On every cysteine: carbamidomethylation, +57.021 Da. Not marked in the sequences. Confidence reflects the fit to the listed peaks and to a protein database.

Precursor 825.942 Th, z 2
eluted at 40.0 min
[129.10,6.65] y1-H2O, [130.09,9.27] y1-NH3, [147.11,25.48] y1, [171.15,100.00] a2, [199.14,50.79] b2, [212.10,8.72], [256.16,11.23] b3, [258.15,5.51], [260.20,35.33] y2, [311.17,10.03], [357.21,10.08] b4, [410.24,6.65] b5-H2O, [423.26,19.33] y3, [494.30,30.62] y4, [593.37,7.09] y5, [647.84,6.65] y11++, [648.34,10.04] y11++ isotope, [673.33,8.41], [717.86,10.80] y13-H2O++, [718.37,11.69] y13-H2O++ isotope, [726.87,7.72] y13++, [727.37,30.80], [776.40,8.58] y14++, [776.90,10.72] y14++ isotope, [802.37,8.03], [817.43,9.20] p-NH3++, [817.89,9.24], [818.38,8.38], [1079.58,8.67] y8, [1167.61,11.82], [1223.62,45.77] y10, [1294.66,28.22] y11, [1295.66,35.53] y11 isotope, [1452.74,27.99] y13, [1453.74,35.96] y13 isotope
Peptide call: VVGTAGSDEK(gg)VAYLK
Probability correct: 0.99
Theoretical neutral mass: 1649.8624 Da
Bonds covered: 11 of 14
Protein: Prostaglandin reductase 1 (Ptgr1, Q91YR9)
Residues the ladder does not order: G6-S7, D8-K10

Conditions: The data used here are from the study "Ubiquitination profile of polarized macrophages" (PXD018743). The sample originates from Mus musculus. Urea lysis, DTT reduction, iodoacetamide alkylation, trypsin digestion, C18 desalting, K-ε-GG antibody enrichment (PTMScan); nanoLC on 30 cm C18 column, Q Exactive Plus data-dependent top 10, positive mode. Sample conditions: material: macrophages; treatment: lipopolysaccharide; extract: K-ε-GG ubiquitin remnant peptide enrichment. The protease used was trypsin. Peptide fragmentation: HCD.